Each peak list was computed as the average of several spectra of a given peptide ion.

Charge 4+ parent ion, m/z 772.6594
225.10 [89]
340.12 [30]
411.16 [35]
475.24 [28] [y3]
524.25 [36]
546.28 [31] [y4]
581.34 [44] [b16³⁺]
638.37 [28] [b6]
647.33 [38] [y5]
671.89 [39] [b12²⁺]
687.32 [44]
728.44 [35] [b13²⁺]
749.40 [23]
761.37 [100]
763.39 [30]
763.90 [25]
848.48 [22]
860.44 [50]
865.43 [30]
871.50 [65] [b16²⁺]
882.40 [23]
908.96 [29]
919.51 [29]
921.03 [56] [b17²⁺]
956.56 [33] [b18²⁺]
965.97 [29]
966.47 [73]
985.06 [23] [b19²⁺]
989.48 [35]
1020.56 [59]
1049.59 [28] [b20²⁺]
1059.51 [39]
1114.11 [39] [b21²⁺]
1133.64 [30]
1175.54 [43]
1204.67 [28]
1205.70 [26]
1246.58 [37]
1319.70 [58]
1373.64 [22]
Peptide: GQRPAKPLLLMHITQGVAGEEVN[+0.9840]TAHYR
Conf.: strong
Elemental formula: C135H219N41O40S
Monoisotopic mass: 3086.6084 Da
Explained intensity: 31%
From protein: Iron-sulfur cluster assembly protein SufD (sufD, P77689)
Species: Escherichia coli

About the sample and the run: The biological source of the sample is Escherichia coli. Fragmentation method: HCD.